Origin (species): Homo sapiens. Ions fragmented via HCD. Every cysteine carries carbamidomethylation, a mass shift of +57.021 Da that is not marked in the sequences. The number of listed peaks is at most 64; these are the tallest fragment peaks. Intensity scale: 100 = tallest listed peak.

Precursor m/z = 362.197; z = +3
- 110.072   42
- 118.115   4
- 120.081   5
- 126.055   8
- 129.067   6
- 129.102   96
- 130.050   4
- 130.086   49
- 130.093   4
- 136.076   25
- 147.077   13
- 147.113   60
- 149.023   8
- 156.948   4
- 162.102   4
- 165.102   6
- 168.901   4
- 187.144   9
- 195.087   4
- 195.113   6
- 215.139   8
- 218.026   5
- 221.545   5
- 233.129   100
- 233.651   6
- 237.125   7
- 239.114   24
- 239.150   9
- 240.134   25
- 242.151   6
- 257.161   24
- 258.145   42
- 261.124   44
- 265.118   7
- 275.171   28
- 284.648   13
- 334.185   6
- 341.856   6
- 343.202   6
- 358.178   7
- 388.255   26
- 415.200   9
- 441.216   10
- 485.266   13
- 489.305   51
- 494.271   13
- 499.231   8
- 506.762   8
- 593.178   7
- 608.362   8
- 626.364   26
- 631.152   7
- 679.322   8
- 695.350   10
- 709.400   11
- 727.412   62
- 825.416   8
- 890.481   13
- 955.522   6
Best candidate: PPYTHTIQK (confidence 99%)
Elemental formula: C50H77N13O14
Calculated mass: 1083.5713 Da
Matched intensity: 80%
Cleavages seen: 8 of 8
Organism: Homo sapiens
Neutral mass: 1083.569 Da
Order not fixed by the main ion series: none
Annotated peaks: {"imm. H": 110.072, "y1-H2O": 129.102, "y1-NH3": 130.086, "imm. Y": 136.076, "y1": 147.113, "int TI-CO": 187.144, "b2": 195.113, "int TI": 215.139, "int PY-CO": 233.129, "int YT-CO": 237.125, "int TH": 239.114, "int IQ": 242.151, "y2-H2O": 257.161, "y2-NH3": 258.145, "int PY": 261.124, "int YT": 265.118, "y2": 275.171, "b3": 358.178, "y3": 388.255, "b4-H2O": 441.216, "y8-H2O 2+": 485.266, "y4": 489.305, "y8 2+": 494.271, "int PYTH": 499.231, "y5-H2O": 608.362, "y5": 626.364, "b6-H2O": 679.322, "y6-H2O": 709.400, "y6": 727.412, "y7": 890.481}